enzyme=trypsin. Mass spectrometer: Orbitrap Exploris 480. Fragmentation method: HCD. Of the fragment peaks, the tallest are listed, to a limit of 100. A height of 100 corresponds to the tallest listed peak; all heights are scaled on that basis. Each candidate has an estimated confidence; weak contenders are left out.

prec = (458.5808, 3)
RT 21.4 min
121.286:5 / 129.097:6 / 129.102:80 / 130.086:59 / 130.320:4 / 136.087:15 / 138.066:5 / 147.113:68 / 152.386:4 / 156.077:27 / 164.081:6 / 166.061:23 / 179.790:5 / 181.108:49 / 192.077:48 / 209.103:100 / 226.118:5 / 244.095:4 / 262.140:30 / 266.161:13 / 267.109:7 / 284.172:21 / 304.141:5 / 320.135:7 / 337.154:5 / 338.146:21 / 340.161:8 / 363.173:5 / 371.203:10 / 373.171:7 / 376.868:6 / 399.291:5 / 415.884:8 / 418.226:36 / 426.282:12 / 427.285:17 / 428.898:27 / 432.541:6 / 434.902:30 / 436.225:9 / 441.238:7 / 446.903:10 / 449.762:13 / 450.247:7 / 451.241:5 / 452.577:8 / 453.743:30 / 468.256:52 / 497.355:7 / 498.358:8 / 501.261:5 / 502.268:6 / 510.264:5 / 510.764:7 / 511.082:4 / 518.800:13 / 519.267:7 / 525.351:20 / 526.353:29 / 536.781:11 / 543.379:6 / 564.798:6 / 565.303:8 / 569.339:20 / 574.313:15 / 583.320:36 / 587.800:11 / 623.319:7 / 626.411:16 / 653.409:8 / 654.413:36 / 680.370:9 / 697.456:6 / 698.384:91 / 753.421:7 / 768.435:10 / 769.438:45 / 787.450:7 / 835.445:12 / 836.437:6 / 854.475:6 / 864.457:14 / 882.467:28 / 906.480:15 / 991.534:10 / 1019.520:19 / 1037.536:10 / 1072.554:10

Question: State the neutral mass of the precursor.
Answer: 1372.721 Da; that is (m/z − 1.00728) times 3.

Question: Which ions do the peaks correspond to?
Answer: y1 at 147.11; y2 at 284.17; y3 at 371.20; y4 at 468.26; y9 2+ at 518.80; y10 2+ at 583.32; y11 3+ at 434.90; b2 at 209.10; b3 at 338.15; b4 2+ at 226.12; b8 at 906.48; b8 2+ at 453.74; b9 2+ at 502.27; y1-H2O at 129.10; y1-NH3 at 130.09; y2-H2O at 266.16; y4-H2O at 450.25; y10-H2O 2+ at 574.31; b3-H2O at 320.14; b10-H2O at 1072.55; b10-H2O 2+ at 536.78; a2 at 181.11; precursor-H2O 3+ at 452.58

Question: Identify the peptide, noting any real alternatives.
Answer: AHELIRADPSHK
Posterior probability: 0.99